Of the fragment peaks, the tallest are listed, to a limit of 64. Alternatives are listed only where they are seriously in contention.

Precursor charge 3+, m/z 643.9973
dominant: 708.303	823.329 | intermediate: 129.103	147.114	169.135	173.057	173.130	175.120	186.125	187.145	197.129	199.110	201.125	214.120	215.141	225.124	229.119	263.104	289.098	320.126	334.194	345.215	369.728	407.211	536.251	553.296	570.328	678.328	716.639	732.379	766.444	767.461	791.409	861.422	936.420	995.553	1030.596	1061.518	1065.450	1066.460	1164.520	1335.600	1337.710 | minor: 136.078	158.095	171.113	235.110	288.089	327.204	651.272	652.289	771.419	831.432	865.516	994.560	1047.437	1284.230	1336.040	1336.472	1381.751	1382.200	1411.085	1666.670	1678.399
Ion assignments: 175.120 -> y1 | 407.211 -> y3 | 536.251 -> y4 | 651.272 -> y5 | 708.303 -> y6 | 823.329 -> y7 | 936.420 -> y8 | 1065.450 -> y9 | 1164.520 -> y10 | 570.328 -> b5 | 334.194 -> b6++ | 766.444 -> b7 | 865.516 -> b8 | 994.560 -> b9 | 158.095 -> y1-NH3 | 1047.437 -> y9-H2O | 553.296 -> b5-NH3 | 169.135 -> int PV-CO | 173.057 -> int DG | 197.129 -> int PV | 201.125 -> int VE-CO | 229.119 -> int VE | 1066.460 -> y9 M+1
Best hit: IKVDNPVVELDGDEMTR - high
Mods: none
Elemental formula: C81H136N22O30S
Calculated mass: 1928.9513 Da
Matched intensity: 50%
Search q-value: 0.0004
Precursor neutral mass: 1928.970 Da
Residues the ladder does not order: I1-N5, M15-T16

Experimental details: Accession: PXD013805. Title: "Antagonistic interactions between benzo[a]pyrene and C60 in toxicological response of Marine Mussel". The sample comes from Mytilus galloprovincialis. Recorded for this sample: material: digestive gland. The protease used was trypsin. The instrument used was LTQ Orbitrap Velos.